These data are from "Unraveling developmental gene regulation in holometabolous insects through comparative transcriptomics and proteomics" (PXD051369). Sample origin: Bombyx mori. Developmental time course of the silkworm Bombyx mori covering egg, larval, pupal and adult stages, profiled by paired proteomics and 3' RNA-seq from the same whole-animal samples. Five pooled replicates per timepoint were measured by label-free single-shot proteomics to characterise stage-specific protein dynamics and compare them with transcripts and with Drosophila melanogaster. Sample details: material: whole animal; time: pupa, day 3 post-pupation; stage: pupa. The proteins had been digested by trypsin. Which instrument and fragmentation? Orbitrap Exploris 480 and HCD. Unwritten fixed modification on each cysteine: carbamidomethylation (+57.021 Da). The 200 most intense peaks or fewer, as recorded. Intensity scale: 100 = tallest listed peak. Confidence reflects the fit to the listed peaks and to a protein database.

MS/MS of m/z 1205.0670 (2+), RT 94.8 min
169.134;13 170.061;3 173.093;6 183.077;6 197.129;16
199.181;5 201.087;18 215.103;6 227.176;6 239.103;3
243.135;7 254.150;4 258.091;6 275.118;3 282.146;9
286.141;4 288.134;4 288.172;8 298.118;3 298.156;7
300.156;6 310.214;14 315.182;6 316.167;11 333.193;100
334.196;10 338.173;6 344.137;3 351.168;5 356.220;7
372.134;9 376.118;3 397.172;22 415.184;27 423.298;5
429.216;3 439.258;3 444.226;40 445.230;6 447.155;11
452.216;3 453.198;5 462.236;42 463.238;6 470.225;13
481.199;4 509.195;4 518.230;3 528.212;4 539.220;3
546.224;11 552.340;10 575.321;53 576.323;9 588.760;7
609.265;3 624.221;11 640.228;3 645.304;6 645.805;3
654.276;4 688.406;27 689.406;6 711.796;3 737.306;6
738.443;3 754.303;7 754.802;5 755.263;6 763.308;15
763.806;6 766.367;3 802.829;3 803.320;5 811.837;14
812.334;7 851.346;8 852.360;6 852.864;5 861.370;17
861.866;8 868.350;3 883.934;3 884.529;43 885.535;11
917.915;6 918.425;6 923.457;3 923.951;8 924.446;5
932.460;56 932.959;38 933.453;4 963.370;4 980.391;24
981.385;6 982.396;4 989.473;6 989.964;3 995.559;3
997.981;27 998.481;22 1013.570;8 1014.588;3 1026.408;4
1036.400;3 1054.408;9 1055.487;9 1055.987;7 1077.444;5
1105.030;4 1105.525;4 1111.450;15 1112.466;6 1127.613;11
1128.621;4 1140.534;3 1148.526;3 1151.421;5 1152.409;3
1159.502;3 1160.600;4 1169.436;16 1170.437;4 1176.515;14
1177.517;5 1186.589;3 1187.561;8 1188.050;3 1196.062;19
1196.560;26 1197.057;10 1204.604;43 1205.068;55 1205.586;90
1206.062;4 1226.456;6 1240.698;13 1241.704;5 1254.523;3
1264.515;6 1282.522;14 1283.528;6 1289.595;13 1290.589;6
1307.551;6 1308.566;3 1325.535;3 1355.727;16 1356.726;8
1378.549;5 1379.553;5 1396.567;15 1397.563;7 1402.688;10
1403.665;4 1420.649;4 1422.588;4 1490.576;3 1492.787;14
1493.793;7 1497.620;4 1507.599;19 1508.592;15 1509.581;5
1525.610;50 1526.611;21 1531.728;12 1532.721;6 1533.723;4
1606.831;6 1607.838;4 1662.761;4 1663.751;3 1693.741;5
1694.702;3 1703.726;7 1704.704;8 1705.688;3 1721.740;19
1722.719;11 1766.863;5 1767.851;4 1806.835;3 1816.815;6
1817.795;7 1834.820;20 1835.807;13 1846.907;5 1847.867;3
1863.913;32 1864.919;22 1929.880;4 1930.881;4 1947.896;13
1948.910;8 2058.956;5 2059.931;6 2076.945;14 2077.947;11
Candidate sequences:
#1 EAVDMPCNHDLNEPVIIEWK	99%
Modified residues: only the fixed ones
Error: +2.2 ppm
Share of listed intensity explained: 73%
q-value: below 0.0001
Neutral mass: 2408.119 Da
Fragment assignments: 169.134 int. PV-CO; 173.093 a2; 183.077 b2-H2O; 197.129 int. PV; 199.181 int. II-CO; 201.087 b2; 215.103 int. VD; 227.176 int. II; 243.135 int. IE; 258.091 int. PC; 282.146 b3-H2O; 286.141 int. AVD; 300.156 b3; 310.214 int. PVI; 315.182 y2-H2O; 316.167 y2-NH3; 333.193 y2; 334.196 y2+i; 356.220 int. IIE; 372.134 int. PCN; 397.172 b4-H2O; 415.184 b4; 423.298 int. PVII; 429.216 int. IEW; 439.258 int. EPVI; 444.226 y3-H2O; 445.230 y3-H2O+i; 462.236 y3; 463.238 y3+i; 509.195 int. PCNH; 518.230 a5; 528.212 b5-H2O; 546.224 b5; 552.340 int. PVIIE; 575.321 y4; 576.323 y4+i; 624.221 int. PCNHD; 688.406 y5; 689.406 y5+i; 737.306 int. PCNHDL; 754.303 b13-H2O^2; 754.802 b13-H2O^2+i; 763.308 b13^2; 763.806 b13^2+i; 802.829 b14-H2O^2; 811.837 b14^2; 812.334 b14^2+i; 852.360 b15-H2O^2; 852.864 b15-H2O^2+i; 861.370 b15^2; 861.866 b15^2+i; 883.934 y14^2; 884.529 y7; 885.535 y7+i; 917.915 b16^2; 918.425 b16^2+i; 923.457 y15-H2O^2; 923.951 y15-NH3^2; 924.446 y15-NH3^2+i; 932.460 y15^2; 932.959 y15^2+i; 933.453 y15^2+2i; 989.473 y16-NH3^2; 995.559 y8-H2O; 997.981 y16^2; 998.481 y16^2+i; 1013.570 y8; 1036.400 b9-H2O; 1054.408 b9; 1055.487 y17^2; 1055.987 y17^2+i; 1105.030 y18^2; 1105.525 y18^2+i; 1127.613 y9; 1128.621 y9+i; 1151.421 b10-H2O; 1152.409 b10-NH3; 1169.436 b10; 1170.437 b10+i; 1196.062 parent-H2O^2; 1196.560 parent-H2O^2+i; 1197.057 parent-H2O^2+2i; 1205.068 parent^2; 1240.698 y10; 1241.704 y10+i; 1254.523 a11; 1264.515 b11-H2O; 1282.522 b11; 1283.528 b11+i; 1355.727 y11; 1356.726 y11+i; 1378.549 b12-H2O; 1379.553 b12-H2O+i; 1396.567 b12; 1397.563 b12+i; 1492.787 y12; 1493.793 y12+i; 1497.620 a13; 1507.599 b13-H2O; 1508.592 b13-H2O+i; 1525.610 b13; 1526.611 b13+i; 1606.831 y13; 1607.838 y13+i; 1693.741 a15; 1703.726 b15-H2O; 1704.704 b15-NH3; 1721.740 b15; 1766.863 y14; 1816.815 b16-H2O; 1817.795 b16-NH3; 1834.820 b16; 1863.913 y15; 1864.919 y15+i; 1929.880 b17-H2O; 1930.881 b17-H2O+i; 1947.896 b17; 1948.910 b17+i; 2059.931 b18-NH3; 2076.945 b18; 2077.947 b18+i